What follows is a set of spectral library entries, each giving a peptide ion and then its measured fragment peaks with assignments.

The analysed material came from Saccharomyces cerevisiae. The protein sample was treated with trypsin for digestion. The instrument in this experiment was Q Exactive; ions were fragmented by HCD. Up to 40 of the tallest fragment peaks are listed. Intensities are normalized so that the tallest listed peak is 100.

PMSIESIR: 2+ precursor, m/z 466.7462
70.066/100 (imm. P)
72.081/8
74.060/6
84.081/6
86.097/28 (imm. L/I)
104.053/5 (imm. M)
120.081/6
129.102/6
136.075/14
147.112/7
153.102/52
161.091/4
169.133/12
173.128/4 (int. SI-CO)
175.118/16 (y1)
186.123/9
187.143/4
197.128/11
201.105/45 (a2)
201.122/4 (int. SI)
229.100/15 (b2)
233.091/4
248.160/5
251.102/46
296.196/13
316.132/6 (b3)
328.720/21
361.244/5
375.235/7 (y3)
430.276/5
456.274/7
460.312/8
504.276/9 (y4)
529.344/10
559.380/4
617.362/7 (y5)
656.433/15
704.392/47 (y6)
721.396/7
835.432/21 (y7)
P(correct): 99%

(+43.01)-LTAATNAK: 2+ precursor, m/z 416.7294
70.066/9
72.081/8
74.061/5 (imm. T)
84.045/8
84.081/12 (imm. K-NH3)
86.096/100 (imm. L/I)
90.055/5
102.055/6
120.081/8
129.102/82 (a1)
130.085/9 (y1-NH3)
136.076/9
142.122/4
147.112/39 (y1)
155.081/5 (int. TA-H2O)
157.097/40 (b1)
173.091/4 (int. TA)
187.143/13
197.128/8
199.180/6
201.087/5
213.087/5
215.138/7
218.150/7 (y2)
240.133/11 (b2-H2O)
244.165/17
251.102/28
258.143/5 (b2)
260.196/15
278.160/7
311.172/5 (b3-H2O)
332.191/7 (y3)
373.283/18
386.218/5
433.237/12 (y4)
504.277/20 (y5)
555.308/8
575.308/20 (y6)
676.355/13 (y7)
686.344/9 (b7)
P(correct): 90%